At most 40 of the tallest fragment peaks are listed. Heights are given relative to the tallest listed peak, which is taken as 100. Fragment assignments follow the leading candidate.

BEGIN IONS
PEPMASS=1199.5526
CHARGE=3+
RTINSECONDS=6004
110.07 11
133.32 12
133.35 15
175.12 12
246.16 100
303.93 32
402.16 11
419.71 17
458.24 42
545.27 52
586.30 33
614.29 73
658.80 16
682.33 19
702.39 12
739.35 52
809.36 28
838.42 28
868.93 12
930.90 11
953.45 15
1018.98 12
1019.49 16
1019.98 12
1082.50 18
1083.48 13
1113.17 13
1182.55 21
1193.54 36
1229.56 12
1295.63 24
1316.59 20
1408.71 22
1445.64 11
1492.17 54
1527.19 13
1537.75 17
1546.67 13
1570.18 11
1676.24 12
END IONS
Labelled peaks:
mz,ion
175.12,y1
246.16,y2
458.24,y4
545.27,y5
682.33,y6
739.35,y7
838.42,y8
419.71,y8 2+
953.45,y9
1082.50,y10
1229.56,y11
1316.59,y12
658.80,y12 2+
1445.64,y13
1546.67,y14
809.36,y15 2+
930.90,y18 2+
1492.17,y29 2+
614.29,b5
1083.48,b10
1182.55,b11
1295.63,b12
1408.71,b13
1537.75,b14
868.93,b16 2+
1676.24,b32 2+
586.30,a5
1193.54,precursor-H2O 3+
110.07,Imm-H
Assignment: FLSEHPGGEEVLLEQAGADATESFEDVGHSPDAR 99%
PTMs: none; Formula: C154H230N42O58; Explained intensity: 83%; Backbone bonds with an ion: 21 of 33; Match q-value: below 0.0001; Neutral mass: 3595.636 Da; Order not shown by the fragments: F1-H5, P6-E10, Q15-A16, G17-D19, P31-D32

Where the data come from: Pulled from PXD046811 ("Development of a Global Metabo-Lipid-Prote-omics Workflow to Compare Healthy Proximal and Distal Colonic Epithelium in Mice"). The origin of the sample is Mus musculus. Recorded for this sample: genotype: wild type; health: healthy. Peptides were generated by digestion with trypsin. Peptides were fragmented with HCD and the spectra were recorded on Q Exactive HF-X.